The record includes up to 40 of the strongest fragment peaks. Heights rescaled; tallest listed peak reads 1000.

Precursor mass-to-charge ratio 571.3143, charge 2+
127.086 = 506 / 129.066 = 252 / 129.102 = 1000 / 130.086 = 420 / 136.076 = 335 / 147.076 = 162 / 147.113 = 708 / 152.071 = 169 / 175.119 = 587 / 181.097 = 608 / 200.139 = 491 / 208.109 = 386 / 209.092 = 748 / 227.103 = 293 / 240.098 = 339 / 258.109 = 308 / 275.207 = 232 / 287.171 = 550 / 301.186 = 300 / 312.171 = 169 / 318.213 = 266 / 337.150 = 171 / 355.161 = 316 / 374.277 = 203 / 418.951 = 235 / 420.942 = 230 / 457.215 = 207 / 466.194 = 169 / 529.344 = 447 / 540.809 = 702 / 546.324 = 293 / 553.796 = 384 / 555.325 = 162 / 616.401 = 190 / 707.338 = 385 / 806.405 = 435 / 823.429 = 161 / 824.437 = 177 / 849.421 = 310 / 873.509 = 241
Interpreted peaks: 129.102 (y1-H2O), 209.092 (b2-NH3), 147.113 (y1), 806.405 (b7-H2O), 130.086 (y1-NH3), 208.109 (b2-H2O), 707.338 (b6-H2O), 355.161 (b3), 301.186 (y2-NH3), 546.324 (y4), 318.213 (y2), 337.150 (b3-H2O), 466.194 (b4-NH3)
Candidate sequences:
1. QPEQIEVK[Carbamyl]K (high)
PTMs: carbamylation on K8
Elemental formula: C49H84N14O17
Calculated mass: 1140.6139 Da
Mass error: +0.1 ppm
Bond coverage: 4 of 8
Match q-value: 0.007
Protein: ubiquitinyl hydrolase 1 (PTSG_09392, F2UMH7)
Measured neutral mass: 1140.614 Da
Order taken from the database: Q1-E3, Q4-I5, E6-V7

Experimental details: Digestion enzyme: trypsin.